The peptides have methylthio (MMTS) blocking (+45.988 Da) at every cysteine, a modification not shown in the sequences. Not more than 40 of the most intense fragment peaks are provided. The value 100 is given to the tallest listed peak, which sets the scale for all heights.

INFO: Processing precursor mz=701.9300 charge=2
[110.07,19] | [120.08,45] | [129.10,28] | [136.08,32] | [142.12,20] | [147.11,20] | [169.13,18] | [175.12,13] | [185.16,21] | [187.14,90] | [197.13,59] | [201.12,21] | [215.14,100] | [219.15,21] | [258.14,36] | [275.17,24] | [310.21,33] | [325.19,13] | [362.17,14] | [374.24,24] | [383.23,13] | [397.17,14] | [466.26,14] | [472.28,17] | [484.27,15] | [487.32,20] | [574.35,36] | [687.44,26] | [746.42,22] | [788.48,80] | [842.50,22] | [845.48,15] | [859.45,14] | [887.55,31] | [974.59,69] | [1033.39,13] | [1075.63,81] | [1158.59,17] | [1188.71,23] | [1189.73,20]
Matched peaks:
147.11  y1 +K
275.17  y2 +Q
374.24  y3 +V
487.32  y4 +L
574.35  y5 +S
687.44  y6 +L
788.48  y7 +T
887.55  y8 +V
974.59  y9 +S
1075.63  y10 +T
1188.71  y11 +I
215.14  b2 +IT
129.10  y1-H2O
258.14  y2-NH3
197.13  b2-H2O
310.21  b3-H2O
187.14  a2
201.12  int(VT)
ID: ITITSVTLSLVQK
Estimated probability: 99%
Other possibilities: none in contention
PTMs: none
Share of listed intensity explained: 66%
Source protein: Protein LDB19 (LDB19, Q12502)
Position in protein: 139-151
Neutral mass: 1401.845 Da
Residues the ladder does not order: I1-T2

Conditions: Source species: Saccharomyces cerevisiae. The sample: material: whole cell lysate, affinity pulldown eluate; medium: YPD; time: mid-exponential phase. Protease used: trypsin. Analysis was carried out on Q Exactive.